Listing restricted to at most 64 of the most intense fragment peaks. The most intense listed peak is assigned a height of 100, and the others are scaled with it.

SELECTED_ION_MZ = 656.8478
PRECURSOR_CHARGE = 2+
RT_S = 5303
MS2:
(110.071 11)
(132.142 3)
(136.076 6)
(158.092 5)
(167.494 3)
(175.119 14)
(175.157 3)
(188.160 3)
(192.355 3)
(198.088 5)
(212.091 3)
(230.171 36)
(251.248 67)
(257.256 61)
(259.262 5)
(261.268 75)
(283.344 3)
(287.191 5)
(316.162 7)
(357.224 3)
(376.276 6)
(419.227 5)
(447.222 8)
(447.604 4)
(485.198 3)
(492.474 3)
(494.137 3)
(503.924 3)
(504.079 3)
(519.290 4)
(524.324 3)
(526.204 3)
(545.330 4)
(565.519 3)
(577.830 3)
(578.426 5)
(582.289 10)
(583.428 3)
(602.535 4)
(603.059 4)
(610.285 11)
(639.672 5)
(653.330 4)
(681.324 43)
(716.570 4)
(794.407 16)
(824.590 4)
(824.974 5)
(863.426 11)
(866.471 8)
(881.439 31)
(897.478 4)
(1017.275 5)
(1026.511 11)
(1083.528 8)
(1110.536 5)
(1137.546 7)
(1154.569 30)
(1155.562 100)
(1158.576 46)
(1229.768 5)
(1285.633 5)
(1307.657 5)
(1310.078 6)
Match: [TMT6plex]-GC[Carbamidomethyl]YAISVTGR, probability 99%
Elemental formula: C53[13C]4H94N15[15N]O17S
Calculated mass: 1311.6808 Da
Share of listed intensity explained: 30%
Precursor neutral mass: 1311.681 Da
Stretches of unproven order: V7-G9
Peak identities: 175.119 [y1], 519.290 [y5], 866.471 [y8], 1026.511 [y9], 287.191 [b1], 447.222 [b2], 610.285 [b3], 681.324 [b4], 794.407 [b5], 881.439 [b6], 158.092 [y1-NH3], 316.162 [y3-NH3], 863.426 [b6-H2O], 419.227 [a2], 582.289 [a3], 653.330 [a4], 136.076 [imm. Y], 230.171 [whole tag]

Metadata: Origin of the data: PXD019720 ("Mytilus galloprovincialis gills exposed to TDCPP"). Sampled organism(s): Mytilus galloprovincialis. Experimental condition: run type: fraction series; material: gills; mixed conditions: control, solvent control (acetone) and TDCPP 10 µg/L at 7 and 28 days; extract: high pH reversed-phase peptide fraction; fraction: fraction 5. Proteins were subjected to digestion with trypsin. Spectra were acquired on LTQ Orbitrap Elite.